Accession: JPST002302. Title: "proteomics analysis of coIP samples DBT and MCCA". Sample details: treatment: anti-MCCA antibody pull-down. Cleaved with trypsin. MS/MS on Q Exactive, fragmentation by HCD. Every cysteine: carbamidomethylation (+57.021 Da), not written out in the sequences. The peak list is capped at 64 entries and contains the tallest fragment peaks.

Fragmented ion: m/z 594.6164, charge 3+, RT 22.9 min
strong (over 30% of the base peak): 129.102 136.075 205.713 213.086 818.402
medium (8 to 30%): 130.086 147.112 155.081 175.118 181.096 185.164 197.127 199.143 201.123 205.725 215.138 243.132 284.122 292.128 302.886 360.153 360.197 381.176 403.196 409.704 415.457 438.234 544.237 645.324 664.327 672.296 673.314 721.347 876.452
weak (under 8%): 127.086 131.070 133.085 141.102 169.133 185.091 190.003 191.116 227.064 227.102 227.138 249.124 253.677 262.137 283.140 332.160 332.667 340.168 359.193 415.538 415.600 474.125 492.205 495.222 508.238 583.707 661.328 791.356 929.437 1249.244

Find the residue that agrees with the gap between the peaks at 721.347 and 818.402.
Here the gap is 97.055, a match for proline (P) with its residue mass of 97.053.

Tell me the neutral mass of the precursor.
By the relation M = (m/z − 1.00728) × 3, M is 1780.827 Da.

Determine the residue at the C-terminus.
Lysine (K)

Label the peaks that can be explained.
129.102 is y1-H2O | 130.086 is y1-NH3 | 136.075 is imm. Y | 147.112 is y1 | 215.138 is a2 | 243.132 is b2 | 283.140 is internal QPG | 284.122 is internal APD | 332.667 is y5 2+ | 360.153 is internal PDF | 381.176 is internal PGPE | 409.704 is y7 2+ | 438.234 is y3 | 508.238 is b5-H2O | 544.237 is internal PGPEY | 645.324 is a6 | 664.327 is y5 | 672.296 is internal PGPEYQ | 673.314 is b6 | 721.347 is y6 | 818.402 is y7 | 929.437 is y8-NH3

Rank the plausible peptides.
ELAPDFYQPGPEYQK
Chance of being right: 99%

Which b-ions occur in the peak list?
b2 and b6.

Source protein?
Junctophilin-2 (Jph2, Q9ET78), residues 415 to 429.

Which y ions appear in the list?
y1, y3, y5, y6 and y7.